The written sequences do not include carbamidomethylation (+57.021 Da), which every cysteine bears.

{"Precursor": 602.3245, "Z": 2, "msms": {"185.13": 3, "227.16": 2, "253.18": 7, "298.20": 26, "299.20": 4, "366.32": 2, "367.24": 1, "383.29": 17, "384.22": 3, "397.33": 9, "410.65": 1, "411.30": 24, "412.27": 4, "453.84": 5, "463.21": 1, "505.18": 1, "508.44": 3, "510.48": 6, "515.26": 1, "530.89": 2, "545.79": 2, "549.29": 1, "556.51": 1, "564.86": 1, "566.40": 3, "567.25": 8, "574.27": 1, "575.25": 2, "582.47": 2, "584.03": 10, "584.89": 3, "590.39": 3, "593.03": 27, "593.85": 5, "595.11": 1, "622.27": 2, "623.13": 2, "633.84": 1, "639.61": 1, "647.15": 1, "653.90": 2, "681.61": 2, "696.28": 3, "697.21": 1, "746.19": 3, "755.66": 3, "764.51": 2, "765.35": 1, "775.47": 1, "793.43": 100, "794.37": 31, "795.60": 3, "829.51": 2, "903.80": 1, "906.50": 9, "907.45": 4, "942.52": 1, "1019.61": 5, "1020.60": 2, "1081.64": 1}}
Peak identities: 185.13 -> b2; 298.20 -> b3 or y5(2+); 383.29 -> a4; 397.33 -> y7(2+); 411.30 -> b4; 412.27 -> b4+i; 453.84 -> y8(2+); 508.44 -> b5; 510.48 -> y9(2+); 545.79 -> y10(2+); 696.28 -> y6; 697.21 -> y6+i; 793.43 -> y7; 794.37 -> y7+i; 906.50 -> y8; 907.45 -> y8+i; 1019.61 -> y9; 1020.60 -> y9+i
Putative peptide: LALLPTSDMSR
Chance of being right: 99%
PTMs: none
Elemental formula: C51H90N14O17S
Calculated mass: 1202.6329 Da
Precursor error: +1.3 ppm
Explained intensity: 67%
Cleavages seen: 5 of 10
Residues whose order the peaks leave open: T6-R11

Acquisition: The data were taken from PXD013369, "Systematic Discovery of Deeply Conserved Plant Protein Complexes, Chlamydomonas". Derived from Chlamydomonas reinhardtii. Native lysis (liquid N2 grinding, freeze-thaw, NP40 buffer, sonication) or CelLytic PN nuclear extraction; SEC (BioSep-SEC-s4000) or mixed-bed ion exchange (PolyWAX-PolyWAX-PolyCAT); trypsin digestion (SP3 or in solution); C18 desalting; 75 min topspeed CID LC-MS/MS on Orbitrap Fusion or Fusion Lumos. Recorded for this sample: run type: fraction series; strain: UTEX 2337 (cell wall-less); material: whole cells; extract: nuclear extract (CelLytic PN kit); method: size exclusion fractionation (BioSep-SEC-s4000), Orbitrap Fusion; fraction: 27. Digestion of the proteins employed trypsin. Low-resolution MS/MS; allow 0.5 m/z on fragment masses.